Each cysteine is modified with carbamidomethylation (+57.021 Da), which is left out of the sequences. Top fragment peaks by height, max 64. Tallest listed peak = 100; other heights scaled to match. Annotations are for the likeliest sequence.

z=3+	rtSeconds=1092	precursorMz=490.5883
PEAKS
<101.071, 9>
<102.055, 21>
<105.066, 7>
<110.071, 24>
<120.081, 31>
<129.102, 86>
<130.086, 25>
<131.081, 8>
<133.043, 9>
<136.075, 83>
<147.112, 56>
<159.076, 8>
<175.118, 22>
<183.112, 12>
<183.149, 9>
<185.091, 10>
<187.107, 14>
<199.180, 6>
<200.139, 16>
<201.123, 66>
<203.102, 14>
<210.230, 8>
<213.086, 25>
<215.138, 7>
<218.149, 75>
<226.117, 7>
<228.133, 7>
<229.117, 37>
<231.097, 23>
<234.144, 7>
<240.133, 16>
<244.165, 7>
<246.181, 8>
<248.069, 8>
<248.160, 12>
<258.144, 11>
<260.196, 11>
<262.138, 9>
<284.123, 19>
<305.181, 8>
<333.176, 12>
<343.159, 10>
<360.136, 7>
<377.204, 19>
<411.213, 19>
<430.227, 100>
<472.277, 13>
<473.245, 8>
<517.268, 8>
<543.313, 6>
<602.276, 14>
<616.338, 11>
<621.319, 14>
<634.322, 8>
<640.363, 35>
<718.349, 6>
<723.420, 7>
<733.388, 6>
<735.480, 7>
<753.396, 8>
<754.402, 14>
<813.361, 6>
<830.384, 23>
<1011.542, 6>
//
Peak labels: 147.11 is y1+ +K, 218.15 is y2+ +A, 333.18 is y3+ +D, 430.23 is y4+ +P, 543.31 is y5+ +L, 640.36 is y6+ +P, 754.40 is y7+ +N, 1011.54 is y9+ +EK, 621.32 is y11++ +TE, 229.12 is b2+ +VE, 830.38 is b7+, 129.10 is y1-H2O+, 130.09 is y1-NH3+, 200.14 is y2-H2O+, 813.36 is b7-NH3+, 201.12 is a2+, 284.12 is internal-PDA, 360.14 is internal-ETE, 102.06 is imm. E
Potential peptides: {"VETEEKNPLPDAK": "99%"}
Mods: none; Chemical formula: C63H104N16O24; Error: +1.4 ppm; Intensity explained: 52%; Cleavages seen: 9 of 12; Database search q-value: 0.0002; Protein: Microtubule-associated protein futsch-like (LOC116298974, A0A6P8ICI1); Position in protein: 327-339; Stretches of unproven order: V1-E2, T3-E4, E5-K6

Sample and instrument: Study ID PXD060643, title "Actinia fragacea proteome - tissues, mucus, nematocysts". Species sampled: Actinia fragacea. Enzymatic digestion was performed using trypsin. The peptides were measured on Q Exactive HF.